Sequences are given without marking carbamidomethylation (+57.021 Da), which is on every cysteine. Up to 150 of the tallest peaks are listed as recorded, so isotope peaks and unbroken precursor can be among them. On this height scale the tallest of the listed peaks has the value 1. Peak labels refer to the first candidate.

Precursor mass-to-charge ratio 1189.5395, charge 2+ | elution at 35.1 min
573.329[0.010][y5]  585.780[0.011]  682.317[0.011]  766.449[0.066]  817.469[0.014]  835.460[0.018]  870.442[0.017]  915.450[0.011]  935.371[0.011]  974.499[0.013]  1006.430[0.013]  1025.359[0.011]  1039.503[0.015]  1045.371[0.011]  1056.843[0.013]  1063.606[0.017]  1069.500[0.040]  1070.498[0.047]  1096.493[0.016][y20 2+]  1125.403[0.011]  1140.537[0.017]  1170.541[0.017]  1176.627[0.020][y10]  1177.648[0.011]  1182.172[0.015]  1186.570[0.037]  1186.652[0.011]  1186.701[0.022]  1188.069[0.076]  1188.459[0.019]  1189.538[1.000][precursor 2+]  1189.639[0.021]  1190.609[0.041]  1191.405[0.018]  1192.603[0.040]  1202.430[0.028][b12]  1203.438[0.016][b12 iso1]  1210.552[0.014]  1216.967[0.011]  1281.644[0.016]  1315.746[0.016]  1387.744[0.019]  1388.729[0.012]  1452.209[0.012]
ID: ADDGTDNPDVSDPHQQIPSEIK (low, 60%); else other (low, 40%)
Measured neutral mass: 2377.064 Da

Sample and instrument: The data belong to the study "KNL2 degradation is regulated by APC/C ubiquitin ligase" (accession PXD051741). Species: Arabidopsis thaliana. The protease here was trypsin. The mass spectrometer was maXis.